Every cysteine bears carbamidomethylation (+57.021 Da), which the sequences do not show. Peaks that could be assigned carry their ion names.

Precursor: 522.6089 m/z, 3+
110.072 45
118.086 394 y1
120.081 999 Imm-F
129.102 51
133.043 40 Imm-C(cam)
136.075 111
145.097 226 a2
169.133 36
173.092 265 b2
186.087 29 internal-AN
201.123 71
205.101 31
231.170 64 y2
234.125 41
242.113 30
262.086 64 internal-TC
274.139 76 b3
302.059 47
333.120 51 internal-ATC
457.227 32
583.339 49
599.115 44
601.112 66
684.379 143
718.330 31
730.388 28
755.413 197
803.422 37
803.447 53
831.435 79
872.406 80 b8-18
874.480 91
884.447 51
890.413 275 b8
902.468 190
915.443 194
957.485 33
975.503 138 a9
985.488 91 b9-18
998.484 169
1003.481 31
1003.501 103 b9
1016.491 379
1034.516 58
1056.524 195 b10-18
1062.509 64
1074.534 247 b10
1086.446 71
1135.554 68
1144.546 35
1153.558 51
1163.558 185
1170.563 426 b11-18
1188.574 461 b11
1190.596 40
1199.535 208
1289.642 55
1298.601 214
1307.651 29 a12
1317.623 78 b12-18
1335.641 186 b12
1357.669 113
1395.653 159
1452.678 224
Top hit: TATCATQRLANFLV (confident, 99%)
Molecular formula: C67H112N20O21S
Monoisotopic mass: 1564.8032 Da
Intensity explained: 54%
Bonds covered: 8 of 13
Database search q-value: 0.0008
Measured neutral mass: 1564.805 Da

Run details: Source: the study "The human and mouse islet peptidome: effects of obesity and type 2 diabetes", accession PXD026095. The study's record names Homo sapiens and Mus musculus. Enzyme field: none; sample not digested. Recorded on Q Exactive.